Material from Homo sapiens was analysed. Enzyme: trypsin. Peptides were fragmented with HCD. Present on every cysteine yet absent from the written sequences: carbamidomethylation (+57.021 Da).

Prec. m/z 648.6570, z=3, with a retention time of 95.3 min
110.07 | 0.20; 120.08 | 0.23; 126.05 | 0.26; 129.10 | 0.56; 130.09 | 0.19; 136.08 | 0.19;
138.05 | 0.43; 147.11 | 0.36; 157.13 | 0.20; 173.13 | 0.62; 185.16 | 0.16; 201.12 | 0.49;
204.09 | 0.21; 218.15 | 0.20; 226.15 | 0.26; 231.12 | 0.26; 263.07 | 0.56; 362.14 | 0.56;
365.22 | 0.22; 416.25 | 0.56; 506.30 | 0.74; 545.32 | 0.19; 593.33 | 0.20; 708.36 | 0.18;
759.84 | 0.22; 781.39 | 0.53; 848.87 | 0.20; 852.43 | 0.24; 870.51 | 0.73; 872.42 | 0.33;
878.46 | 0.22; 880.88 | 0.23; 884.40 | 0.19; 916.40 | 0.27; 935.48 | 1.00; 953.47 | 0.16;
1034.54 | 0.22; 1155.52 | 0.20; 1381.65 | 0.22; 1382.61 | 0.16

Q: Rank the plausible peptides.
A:
1. LSPKHPESN[Deamidated]TAGMDIFAK (fairly confident)

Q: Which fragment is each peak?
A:
m/z 110.07: imm(H)
m/z 120.08: imm(F)
m/z 129.10: y1-H2O
m/z 130.09: y1-NH3
m/z 147.11: y1
m/z 173.13: a2
m/z 201.12: b2
m/z 218.15: y2
m/z 226.15: PK internal
m/z 365.22: y3
m/z 545.32: b5-H2O
m/z 593.33: y5
m/z 759.84: y14²⁺
m/z 781.39: y7
m/z 852.43: y8
m/z 872.42: y16²⁺
m/z 953.47: y9
m/z 1155.52: y11
m/z 1381.65: y13

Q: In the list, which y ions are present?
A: y1, y2, y3, y5, y7, y8, y9, y11, y13, y14 and y16.